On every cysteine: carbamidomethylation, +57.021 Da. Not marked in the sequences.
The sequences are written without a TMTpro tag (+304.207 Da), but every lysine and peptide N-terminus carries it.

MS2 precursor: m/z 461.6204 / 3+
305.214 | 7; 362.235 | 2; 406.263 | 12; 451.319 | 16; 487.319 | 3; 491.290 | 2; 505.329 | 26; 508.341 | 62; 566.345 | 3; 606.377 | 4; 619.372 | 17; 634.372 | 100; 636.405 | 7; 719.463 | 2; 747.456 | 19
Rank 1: TVELQGK 0.99
Modifications: only the fixed ones
Elemental formula: C49[13C]14H109N11[15N]4O18
Bond coverage: 6 of 6
Protein match: Ras-related protein Rab-10 (RAB10, P61026)
Protein positions: 50-56
Species: Homo sapiens
Residues whose order the peaks leave open: none
Peak assignments: {"y1": 451.319, "y2": 508.341, "y3": 636.405, "b1": 406.263, "b2": 505.329, "b3": 634.372, "b4": 747.456, "y3-NH3": 619.372, "b2-H2O": 487.319, "a3": 606.377, "a4": 719.463, "intact tag": 305.214}

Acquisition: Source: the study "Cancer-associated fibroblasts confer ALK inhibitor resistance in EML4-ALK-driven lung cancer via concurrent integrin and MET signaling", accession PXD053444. Species: Homo sapiens. Protein digestion was performed with trypsin. Mass spectrometer used: Q Exactive.